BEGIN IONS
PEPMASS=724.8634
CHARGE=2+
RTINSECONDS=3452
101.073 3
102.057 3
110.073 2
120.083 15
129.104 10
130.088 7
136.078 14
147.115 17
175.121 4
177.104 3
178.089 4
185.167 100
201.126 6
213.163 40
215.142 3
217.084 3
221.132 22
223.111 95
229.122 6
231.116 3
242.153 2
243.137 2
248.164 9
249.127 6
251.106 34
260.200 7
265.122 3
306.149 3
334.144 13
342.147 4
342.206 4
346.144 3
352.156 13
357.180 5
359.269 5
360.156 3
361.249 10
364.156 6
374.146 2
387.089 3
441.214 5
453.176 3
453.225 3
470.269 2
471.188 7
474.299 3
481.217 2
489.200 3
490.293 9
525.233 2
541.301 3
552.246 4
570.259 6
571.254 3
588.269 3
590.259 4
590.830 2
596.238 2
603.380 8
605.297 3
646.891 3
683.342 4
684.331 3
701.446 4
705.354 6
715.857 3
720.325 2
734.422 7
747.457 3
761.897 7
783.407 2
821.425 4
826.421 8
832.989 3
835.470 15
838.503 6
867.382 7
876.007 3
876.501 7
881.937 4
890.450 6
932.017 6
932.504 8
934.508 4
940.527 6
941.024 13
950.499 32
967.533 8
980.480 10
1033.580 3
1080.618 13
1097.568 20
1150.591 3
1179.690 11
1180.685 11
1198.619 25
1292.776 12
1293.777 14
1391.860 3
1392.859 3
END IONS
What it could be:
* SYTFDTMLELTK | 99%
PTMs: none; Molecular formula: C65H101N13O22S; Calculated mass: 1447.6905 Da; Intensity explained: 42%; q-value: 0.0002; Order taken from the database: S1-Y2
Ion assignments: 102.057 is immonium E, 120.083 is immonium F, 129.104 is y1-H2O, 130.088 is y1-NH3, 136.078 is immonium Y, 147.115 is y1, 223.111 is a2, 248.164 is y2, 251.106 is b2, 334.144 is b3-H2O, 346.144 is internal TFD-H2O, 352.156 is b3, 361.249 is y3, 364.156 is internal TFD, 481.217 is b4-H2O, 490.293 is y4, 596.238 is b5-H2O, 603.380 is y5, 715.857 is precursor-H2O 2+, 734.422 is y6, 835.470 is y7, 950.499 is y8, 1097.568 is y9, 1198.619 is y10
Probable co-eluting peptide: ADLGIIFDTDVDR [z=2] - 175.121 is y1, 357.180 is b4, 470.269 is b5, 605.297 is y5, 720.325 is y6, 980.480 is y8, 1150.591 is y10

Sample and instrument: The sample: material: bacterial cells; medium: meat simulation medium; time: exponential growth phase. The digestion used trypsin. Run on Q Exactive HF-X, fragmented with HCD.